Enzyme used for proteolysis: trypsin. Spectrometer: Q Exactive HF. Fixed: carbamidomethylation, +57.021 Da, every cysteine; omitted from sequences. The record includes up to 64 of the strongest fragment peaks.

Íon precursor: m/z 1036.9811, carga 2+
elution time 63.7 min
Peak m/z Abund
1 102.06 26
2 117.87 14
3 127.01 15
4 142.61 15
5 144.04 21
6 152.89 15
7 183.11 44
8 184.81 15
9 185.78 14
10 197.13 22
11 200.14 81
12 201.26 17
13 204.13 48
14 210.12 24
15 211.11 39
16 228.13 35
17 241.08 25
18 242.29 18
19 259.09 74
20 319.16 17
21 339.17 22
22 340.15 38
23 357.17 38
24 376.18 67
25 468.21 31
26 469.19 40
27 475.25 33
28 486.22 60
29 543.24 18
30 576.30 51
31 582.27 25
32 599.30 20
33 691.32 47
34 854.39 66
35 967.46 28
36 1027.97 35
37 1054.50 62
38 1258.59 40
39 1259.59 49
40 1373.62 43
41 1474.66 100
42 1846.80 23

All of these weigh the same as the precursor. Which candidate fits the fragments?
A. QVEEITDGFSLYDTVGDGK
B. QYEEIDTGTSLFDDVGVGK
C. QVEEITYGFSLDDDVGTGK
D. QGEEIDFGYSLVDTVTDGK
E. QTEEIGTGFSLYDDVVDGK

QVEEITDGFSLYDTVGDGK (A). Count the b and y ions that match: 16 for A, 2 for B, 9 for C, 3 for D and 2 for E.

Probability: 90%
Explained peaks:
204.13  y2
319.16  y3
376.18  y4
475.25  y5
576.30  y6
691.32  y7
854.39  y8
967.46  y9
1054.50  y10
1258.59  y12
1373.62  y13
1474.66  y14
228.13  b2
357.17  b3
486.22  b4
599.30  b5
210.12  b2-H2O
211.11  b2-NH3
339.17  b3-H2O
340.15  b3-NH3
468.21  b4-H2O
469.19  b4-NH3
582.27  b5-NH3
200.14  a2
241.08  EE-H2O internal
259.09  EE internal
102.06  imm. E
1259.59  y12 iso1